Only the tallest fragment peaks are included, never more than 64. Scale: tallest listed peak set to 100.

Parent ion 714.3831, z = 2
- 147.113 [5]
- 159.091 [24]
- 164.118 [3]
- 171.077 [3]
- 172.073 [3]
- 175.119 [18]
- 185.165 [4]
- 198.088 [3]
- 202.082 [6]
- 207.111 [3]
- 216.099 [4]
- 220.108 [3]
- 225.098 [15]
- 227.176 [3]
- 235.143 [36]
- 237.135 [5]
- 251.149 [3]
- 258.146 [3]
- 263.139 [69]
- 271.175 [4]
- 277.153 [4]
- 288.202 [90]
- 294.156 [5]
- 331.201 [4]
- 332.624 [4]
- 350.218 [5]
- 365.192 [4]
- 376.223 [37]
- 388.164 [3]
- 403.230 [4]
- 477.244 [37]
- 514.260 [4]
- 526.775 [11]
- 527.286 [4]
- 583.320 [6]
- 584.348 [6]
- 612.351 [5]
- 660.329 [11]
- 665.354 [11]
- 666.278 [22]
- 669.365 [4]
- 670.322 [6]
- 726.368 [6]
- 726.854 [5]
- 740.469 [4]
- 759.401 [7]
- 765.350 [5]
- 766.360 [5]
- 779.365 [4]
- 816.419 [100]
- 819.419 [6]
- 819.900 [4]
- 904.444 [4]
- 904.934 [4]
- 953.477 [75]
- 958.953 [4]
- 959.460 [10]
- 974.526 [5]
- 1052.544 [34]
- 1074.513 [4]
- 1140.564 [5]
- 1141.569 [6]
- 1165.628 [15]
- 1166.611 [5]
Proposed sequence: VYIVHGVQEDLR [0.99]
Theoretical neutral mass: 1426.7569 Da; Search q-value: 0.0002; Source protein: Ribosomal RNA-processing protein 42 (Exosc7, A0ABK0M8G9); Taxon: Rattus norvegicus; Stretches of unproven order: V1-Y2, Q8-E9
Assignments: [(816.419, "y7"), (288.202, "y2"), (953.477, "y8"), (263.139, "b2"), (477.244, "y8^2"), (376.223, "b3"), (235.143, "a2"), (1052.544, "y9"), (175.119, "y1"), (1165.628, "y10"), (526.775, "y9^2"), (660.329, "y5"), (759.401, "y6"), (583.320, "y10^2"), (1141.569, "b10 isotope"), (1140.564, "b10"), (612.351, "b5"), (237.135, "int. VH"), (294.156, "int. VHG"), (350.218, "int. IVH"), (271.175, "y2-NH3"), (669.365, "b6"), (514.260, "y4-H2O"), (277.153, "int. YI"), (403.230, "y3")]

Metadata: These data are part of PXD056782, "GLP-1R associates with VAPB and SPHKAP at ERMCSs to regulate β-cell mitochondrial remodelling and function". The sample originates from Rattus norvegicus. Protease for the digest: trypsin. The instrument was Q Exactive, and the fragmentation method was HCD.